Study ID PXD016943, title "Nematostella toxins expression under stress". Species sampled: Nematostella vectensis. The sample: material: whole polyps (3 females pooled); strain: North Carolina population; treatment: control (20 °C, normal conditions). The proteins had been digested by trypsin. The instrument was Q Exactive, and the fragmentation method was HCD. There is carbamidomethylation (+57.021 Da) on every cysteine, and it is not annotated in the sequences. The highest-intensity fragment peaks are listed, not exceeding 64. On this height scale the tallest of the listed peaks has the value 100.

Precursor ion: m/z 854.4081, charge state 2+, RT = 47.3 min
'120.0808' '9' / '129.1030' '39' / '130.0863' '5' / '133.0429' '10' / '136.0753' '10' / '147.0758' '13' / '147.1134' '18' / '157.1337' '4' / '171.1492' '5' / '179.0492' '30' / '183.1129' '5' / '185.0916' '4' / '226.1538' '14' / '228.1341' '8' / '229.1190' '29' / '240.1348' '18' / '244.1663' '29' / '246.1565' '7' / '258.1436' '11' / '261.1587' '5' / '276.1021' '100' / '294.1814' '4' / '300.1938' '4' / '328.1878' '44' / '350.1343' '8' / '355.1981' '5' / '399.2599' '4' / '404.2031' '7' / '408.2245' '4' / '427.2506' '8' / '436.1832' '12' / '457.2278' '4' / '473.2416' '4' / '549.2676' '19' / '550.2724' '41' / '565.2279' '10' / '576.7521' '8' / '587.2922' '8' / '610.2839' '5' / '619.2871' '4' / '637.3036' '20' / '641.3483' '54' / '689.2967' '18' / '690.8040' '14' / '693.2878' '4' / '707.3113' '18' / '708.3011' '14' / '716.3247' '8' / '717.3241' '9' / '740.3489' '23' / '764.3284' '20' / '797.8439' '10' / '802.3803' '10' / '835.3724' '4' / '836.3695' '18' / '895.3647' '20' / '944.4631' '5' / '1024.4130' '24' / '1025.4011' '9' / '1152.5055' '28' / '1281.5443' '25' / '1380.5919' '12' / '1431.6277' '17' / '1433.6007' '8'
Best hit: IDVVEKEMAQECEK, probability 99%
PTMs: only the fixed ones; Elemental formula: C70H118N18O27S2; Calculated mass: 1706.7855 Da; Precursor error: +9.4 ppm; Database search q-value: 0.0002; From protein: ATP synthase subunit d, mitochondrial (NEMVEDRAFT_v1g191692, A7SNG9); Position in protein: 90-103; Species: Nematostella vectensis; Measured neutral mass: 1706.802 Da; Stretches of unproven order: C12-E13
Marked peaks: [(147.1134, "y1"), (436.1832, "y3"), (565.2279, "y4"), (693.2878, "y5"), (764.3284, "y6"), (895.3647, "y7"), (1024.4130, "y8"), (1152.5055, "y9"), (576.7521, "y9(2+)"), (1281.5443, "y10"), (1380.5919, "y11"), (690.8040, "y11(2+)"), (740.3489, "y12(2+)"), (797.8439, "y13(2+)"), (229.1190, "b2"), (328.1878, "b3"), (427.2506, "b4"), (944.4631, "b8"), (129.1030, "y1-18"), (130.0863, "y1-17"), (258.1436, "y2-18"), (708.3011, "b12-17(2+)"), (300.1938, "a3"), (399.2599, "a4"), (133.0429, "immonium C(cam)")]